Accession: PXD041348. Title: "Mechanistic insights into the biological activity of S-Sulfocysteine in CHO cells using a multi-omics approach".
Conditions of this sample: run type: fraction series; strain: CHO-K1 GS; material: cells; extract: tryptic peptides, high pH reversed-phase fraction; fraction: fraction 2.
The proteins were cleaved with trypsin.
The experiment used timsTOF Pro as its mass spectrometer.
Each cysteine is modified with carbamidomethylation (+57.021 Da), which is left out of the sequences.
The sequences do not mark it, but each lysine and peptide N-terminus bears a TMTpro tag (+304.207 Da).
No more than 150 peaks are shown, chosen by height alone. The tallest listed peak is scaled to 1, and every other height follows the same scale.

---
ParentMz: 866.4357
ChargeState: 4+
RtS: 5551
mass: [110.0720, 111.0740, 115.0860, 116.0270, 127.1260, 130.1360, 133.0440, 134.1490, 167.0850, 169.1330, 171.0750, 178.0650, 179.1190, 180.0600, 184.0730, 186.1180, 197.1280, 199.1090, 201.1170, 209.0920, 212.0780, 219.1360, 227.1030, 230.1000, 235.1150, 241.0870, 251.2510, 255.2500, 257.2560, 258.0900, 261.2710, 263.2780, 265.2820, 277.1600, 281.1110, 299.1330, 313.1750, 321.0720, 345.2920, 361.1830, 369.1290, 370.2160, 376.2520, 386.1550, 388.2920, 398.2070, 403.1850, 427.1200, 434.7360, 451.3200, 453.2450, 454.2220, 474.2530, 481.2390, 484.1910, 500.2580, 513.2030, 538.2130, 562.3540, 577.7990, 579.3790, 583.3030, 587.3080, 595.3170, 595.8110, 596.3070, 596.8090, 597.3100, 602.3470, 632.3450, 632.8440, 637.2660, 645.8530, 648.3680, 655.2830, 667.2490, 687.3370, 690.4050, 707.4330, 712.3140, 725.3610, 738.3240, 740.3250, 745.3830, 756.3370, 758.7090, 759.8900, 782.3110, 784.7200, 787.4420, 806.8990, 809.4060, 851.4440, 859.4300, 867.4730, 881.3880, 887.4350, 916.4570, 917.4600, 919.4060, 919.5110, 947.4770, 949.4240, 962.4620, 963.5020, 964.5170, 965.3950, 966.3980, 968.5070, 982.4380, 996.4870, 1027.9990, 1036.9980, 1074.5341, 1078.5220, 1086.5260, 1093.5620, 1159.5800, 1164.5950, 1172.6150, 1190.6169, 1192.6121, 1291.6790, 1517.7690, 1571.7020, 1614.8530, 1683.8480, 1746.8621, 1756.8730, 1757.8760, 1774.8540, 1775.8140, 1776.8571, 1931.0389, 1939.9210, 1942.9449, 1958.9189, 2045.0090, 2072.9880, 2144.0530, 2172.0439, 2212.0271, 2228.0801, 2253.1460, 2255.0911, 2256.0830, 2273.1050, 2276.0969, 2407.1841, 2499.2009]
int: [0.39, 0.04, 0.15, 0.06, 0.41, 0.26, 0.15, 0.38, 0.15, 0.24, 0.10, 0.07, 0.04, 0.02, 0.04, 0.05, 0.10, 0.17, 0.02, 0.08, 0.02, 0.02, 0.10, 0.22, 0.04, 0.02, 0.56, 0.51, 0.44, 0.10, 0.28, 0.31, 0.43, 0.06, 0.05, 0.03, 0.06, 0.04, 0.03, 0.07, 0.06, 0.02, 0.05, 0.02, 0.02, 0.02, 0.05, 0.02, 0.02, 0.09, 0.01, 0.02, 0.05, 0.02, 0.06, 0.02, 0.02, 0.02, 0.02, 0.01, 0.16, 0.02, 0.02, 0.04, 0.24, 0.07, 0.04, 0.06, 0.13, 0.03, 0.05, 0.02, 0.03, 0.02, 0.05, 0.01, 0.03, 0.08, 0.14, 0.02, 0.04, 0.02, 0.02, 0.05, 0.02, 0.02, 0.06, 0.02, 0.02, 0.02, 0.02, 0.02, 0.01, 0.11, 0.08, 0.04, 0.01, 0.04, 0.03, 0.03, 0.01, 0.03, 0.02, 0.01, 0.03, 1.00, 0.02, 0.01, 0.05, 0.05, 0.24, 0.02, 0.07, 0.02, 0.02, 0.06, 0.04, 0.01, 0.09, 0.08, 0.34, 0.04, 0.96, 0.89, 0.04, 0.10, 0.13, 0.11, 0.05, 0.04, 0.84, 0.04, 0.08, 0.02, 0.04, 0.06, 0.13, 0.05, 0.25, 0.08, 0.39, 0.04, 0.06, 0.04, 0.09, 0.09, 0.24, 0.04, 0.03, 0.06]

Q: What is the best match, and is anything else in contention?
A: APEPCHPVVPEPCPSNVTPEPCQQK
Reliability: very high

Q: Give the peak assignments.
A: 964.52 -> y5, 1291.68 -> b9, 1517.77 -> b11, 1774.85 -> b13, 127.13 -> reporter, 110.07 -> imm H, 2172.04 -> b17, 134.15 -> reporter, 1190.62 -> y7, 130.14 -> reporter, 2072.99 -> b16, 996.49 -> b6, 2273.11 -> b18, 169.13 -> internal PV-CO, 595.81 -> y7 2+, 199.11 -> internal TP, 579.38 -> y2, 133.04 -> imm C(cam), 707.43 -> y3, 602.35 -> b3, 1746.86 -> a13, 859.43 -> b5, 197.13 -> internal PV, 227.10 -> internal PE, 258.09 -> internal PC, 2256.08 -> b18-H2O iso1, 451.32 -> y1, 2255.09 -> b18-H2O, 690.41 -> y3-NH3, 209.09 -> internal PE-H2O, 2144.05 -> a17, 1172.62 -> y7-H2O, 596.31 -> internal PSNVTP, 1037.00 -> b16 2+, 1086.53 -> b17 2+, 597.31 -> internal PSNVTP iso1, 2499.20 -> b20, 376.25 -> b1, 474.25 -> y5-NH3 2+, 655.28 -> internal PCPSNV, 1192.61 -> b8, 111.07 -> imm H iso1, 299.13 -> internal PSN, 562.35 -> y2-NH3, 1028.00 -> b16-H2O 2+

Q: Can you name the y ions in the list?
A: y1, y2, y3, y5 and y7.

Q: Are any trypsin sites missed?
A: Zero missed sites.

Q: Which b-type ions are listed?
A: b1, b3, b5, b6, b8, b9, b11, b13, b16, b17, b18 and b20.